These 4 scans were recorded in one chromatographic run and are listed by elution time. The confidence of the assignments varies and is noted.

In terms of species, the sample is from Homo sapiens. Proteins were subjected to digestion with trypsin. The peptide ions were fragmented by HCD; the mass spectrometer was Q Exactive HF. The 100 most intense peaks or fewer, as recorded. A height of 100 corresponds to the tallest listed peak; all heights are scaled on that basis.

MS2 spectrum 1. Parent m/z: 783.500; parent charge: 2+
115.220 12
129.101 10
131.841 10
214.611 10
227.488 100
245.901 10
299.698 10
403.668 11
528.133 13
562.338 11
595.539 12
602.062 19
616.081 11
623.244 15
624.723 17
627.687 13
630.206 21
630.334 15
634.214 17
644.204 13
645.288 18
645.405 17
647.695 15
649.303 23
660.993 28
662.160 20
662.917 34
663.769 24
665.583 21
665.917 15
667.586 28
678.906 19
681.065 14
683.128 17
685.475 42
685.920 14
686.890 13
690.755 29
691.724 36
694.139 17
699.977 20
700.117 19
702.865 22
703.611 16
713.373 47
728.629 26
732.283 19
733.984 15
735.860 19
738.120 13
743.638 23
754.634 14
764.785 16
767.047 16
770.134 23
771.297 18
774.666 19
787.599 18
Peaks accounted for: -
Putative peptide: unknown

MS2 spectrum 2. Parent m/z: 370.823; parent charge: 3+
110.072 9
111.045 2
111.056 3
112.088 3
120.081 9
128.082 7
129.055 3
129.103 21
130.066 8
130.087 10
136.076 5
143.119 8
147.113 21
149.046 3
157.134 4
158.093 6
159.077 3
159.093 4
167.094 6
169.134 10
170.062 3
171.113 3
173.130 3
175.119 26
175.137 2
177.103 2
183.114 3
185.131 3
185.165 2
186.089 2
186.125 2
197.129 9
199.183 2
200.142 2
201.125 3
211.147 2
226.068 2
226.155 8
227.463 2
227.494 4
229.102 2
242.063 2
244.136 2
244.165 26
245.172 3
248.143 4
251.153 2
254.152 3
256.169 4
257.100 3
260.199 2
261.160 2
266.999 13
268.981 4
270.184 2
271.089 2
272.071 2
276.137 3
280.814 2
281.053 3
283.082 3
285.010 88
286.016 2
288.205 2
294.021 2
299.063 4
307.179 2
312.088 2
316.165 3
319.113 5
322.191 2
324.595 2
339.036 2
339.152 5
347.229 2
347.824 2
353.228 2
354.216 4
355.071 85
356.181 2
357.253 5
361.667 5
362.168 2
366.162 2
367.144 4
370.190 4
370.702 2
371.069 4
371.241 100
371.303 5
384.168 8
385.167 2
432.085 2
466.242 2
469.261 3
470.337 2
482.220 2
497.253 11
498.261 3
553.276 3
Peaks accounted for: -
Putative peptide: unknown

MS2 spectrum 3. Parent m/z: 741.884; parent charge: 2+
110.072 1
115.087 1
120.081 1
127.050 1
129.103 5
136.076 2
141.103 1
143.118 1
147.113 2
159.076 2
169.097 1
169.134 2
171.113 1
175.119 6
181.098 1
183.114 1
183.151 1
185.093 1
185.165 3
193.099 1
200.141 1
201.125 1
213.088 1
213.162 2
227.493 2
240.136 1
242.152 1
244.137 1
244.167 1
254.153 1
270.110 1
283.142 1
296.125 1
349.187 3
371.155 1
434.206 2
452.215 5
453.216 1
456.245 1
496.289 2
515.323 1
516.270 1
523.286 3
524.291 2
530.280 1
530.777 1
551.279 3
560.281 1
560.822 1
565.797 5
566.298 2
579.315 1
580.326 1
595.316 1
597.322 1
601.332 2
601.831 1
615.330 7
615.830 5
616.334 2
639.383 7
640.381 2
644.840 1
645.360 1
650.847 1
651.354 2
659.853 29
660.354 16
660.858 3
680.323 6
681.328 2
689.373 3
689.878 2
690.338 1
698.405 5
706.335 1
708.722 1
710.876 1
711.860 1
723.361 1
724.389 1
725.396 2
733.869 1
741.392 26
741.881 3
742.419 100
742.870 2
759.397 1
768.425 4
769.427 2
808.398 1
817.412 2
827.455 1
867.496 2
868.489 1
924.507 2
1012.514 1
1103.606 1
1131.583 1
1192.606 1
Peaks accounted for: -
Putative peptide: no peptide assigned

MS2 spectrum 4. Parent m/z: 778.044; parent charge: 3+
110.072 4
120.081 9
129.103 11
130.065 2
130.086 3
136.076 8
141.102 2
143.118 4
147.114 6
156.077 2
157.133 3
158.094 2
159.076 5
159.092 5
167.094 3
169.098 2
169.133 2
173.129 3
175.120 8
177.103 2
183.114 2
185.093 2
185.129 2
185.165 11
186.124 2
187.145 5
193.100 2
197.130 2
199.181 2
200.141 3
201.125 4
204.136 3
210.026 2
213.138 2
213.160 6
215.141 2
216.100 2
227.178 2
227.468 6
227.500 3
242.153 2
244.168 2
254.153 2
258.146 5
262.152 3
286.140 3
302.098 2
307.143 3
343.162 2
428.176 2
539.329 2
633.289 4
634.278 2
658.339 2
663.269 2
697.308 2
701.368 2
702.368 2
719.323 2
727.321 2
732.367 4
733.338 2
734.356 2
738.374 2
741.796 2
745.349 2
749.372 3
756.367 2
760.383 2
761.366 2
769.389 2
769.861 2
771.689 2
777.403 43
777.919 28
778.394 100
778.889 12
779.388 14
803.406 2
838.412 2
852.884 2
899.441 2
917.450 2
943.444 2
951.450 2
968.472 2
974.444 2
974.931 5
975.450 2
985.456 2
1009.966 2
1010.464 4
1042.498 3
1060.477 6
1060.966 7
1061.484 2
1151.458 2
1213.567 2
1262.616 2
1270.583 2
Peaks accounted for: -
Putative peptide: unidentified